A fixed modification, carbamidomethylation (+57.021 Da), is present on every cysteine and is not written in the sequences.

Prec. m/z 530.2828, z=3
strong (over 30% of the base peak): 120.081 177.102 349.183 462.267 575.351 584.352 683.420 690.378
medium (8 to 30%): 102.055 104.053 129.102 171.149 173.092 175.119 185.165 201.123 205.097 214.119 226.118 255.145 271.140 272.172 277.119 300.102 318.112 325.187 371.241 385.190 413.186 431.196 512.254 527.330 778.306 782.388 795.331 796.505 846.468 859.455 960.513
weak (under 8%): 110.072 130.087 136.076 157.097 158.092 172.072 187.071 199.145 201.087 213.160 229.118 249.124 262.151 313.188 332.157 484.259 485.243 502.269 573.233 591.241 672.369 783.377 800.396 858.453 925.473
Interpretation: EGMLVVNGVDLLSSR
Match probability: 99%
PTMs: none | Chemical formula: C67H117N19O23S | Bond coverage: 12 of 14 | Species: Homo sapiens | Observed mass: 1587.827 Da
Identified fragments:
175.119 → y1
262.151 → y2
349.183 → y3
462.267 → y4
575.351 → y5
690.378 → y6
846.468 → y8
960.513 → y9
187.071 → b2
318.112 → b3
431.196 → b4
800.396 → b8
158.092 → y1-NH3
332.157 → y3-NH3
672.369 → y6-H2O
300.102 → b3-H2O
413.186 → b4-H2O
512.254 → b5-H2O
782.388 → b8-H2O
783.377 → b8-NH3
102.055 → a1
129.102 → int GV-CO
157.097 → int GV
171.149 → int VV-CO
172.072 → int NG
185.165 → int LV-CO
199.145 → int VV
201.123 → int LS
213.160 → int LV
214.119 → int VN
229.118 → int DL
271.140 → int VNG
313.188 → int VVN
104.053 → imm. M

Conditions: Taxonomy: Homo sapiens. Experimental condition: material: saliva; clinical group: healthy; fraction: 4. Peptides were produced with trypsin as the protease. Fragmentation | HCD.